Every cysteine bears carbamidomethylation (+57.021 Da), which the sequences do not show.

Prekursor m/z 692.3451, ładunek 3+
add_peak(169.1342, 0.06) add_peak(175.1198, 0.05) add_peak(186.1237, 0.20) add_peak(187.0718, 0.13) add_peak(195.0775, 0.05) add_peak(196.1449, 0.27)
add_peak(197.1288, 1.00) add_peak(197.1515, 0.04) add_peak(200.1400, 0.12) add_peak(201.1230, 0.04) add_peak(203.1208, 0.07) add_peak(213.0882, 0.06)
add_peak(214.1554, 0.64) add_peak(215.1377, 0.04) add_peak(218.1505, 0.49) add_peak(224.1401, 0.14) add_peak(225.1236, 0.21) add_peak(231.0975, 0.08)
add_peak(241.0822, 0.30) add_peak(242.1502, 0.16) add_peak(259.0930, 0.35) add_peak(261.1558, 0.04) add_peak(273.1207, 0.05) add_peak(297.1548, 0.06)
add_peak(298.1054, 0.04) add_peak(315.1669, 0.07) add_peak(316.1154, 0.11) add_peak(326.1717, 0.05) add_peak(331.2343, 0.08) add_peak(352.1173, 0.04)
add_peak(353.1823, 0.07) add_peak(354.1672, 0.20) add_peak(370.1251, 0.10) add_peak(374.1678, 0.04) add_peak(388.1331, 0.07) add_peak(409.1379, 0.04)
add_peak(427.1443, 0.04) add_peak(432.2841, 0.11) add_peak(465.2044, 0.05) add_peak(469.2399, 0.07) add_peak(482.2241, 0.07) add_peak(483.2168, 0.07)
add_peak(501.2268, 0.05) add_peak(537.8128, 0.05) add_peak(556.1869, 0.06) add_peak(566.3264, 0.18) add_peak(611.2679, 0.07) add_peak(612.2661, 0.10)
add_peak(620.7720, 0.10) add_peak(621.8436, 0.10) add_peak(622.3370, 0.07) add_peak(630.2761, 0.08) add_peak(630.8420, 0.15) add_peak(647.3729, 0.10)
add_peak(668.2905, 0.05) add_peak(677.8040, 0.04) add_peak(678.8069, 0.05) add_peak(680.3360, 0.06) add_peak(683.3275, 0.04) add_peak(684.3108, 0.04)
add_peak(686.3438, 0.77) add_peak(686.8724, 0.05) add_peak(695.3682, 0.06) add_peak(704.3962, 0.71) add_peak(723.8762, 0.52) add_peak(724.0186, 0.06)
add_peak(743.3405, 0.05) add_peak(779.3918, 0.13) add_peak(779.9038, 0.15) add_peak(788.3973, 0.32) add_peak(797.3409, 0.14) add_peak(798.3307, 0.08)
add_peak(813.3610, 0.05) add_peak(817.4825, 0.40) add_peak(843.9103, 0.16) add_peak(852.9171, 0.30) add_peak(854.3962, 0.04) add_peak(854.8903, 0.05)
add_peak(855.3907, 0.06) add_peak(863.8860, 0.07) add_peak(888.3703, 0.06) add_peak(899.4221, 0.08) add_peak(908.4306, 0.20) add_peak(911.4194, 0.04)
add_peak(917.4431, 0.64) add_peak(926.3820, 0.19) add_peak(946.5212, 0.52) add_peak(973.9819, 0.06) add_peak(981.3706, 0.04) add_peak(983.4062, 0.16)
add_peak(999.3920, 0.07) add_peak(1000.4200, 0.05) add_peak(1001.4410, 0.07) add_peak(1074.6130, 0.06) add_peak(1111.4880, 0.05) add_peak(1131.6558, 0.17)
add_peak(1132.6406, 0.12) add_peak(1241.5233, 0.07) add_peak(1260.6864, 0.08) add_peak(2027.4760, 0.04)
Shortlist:
* QIEEEGEEGKELGSQTIAK 0.99
Formula: C86H143N23O36
Mass error: +3.3 ppm
Cleavages seen: 16 of 18
Observed mass: 2074.013 Da
Annotation: GK internal (186.12), EG internal (187.07), TI-H2O internal (197.13), y2-H2O (200.14), y2-NH3 (201.12), a2 (214.16), TI internal (215.14), y2 (218.15), b2-H2O (224.14), b2-NH3 (225.12), EE-CO internal (231.10), EE-H2O internal (241.08), b2 (242.15), EE internal (259.09), GSQ internal (273.12), EGK-H2O internal (297.15), EEG-H2O internal (298.11), EGK internal (315.17), EEG internal (316.12), y3 (331.23), b3-H2O (353.18), b3-NH3 (354.17), EEE-H2O internal (370.13), GSQT internal (374.17), EEE internal (388.13), y4 (432.28), b4-H2O (482.22), y10²⁺ (537.81), y11²⁺ (566.33), b5-H2O (611.27), b11-H2O²⁺ (620.77), y12-H2O²⁺ (621.84), y12-NH3²⁺ (622.34), y12²⁺ (630.84), y6 (647.37), b6-H2O (668.29), b12-NH3²⁺ (677.80), precursor-H2O³⁺ (686.34), y13²⁺ (695.37), y7 (704.40), y14²⁺ (723.88), y15-H2O²⁺ (779.39), y15²⁺ (788.40), b7-H2O (797.34), b15-H2O²⁺ (813.36), y8 (817.48), y16-H2O²⁺ (843.91), y16²⁺ (852.92), b16-H2O²⁺ (863.89), y17-H2O²⁺ (908.43), y17²⁺ (917.44), b8-H2O (926.38), y9 (946.52), y18²⁺ (973.98), b9-H2O (983.41), y10 (1074.61), b10-H2O (1111.49), b11-NH3 (1241.52), y12 (1260.69)

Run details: The sample: organism: Plasmodium falciparum; strain: NF54; extract: streptavidin pull-down of biotinylated proteins; method: nanoLC-MS/MS Orbitrap Exploris 480 DDA positive mode. Digested with trypsin. Fragmentation method: HCD.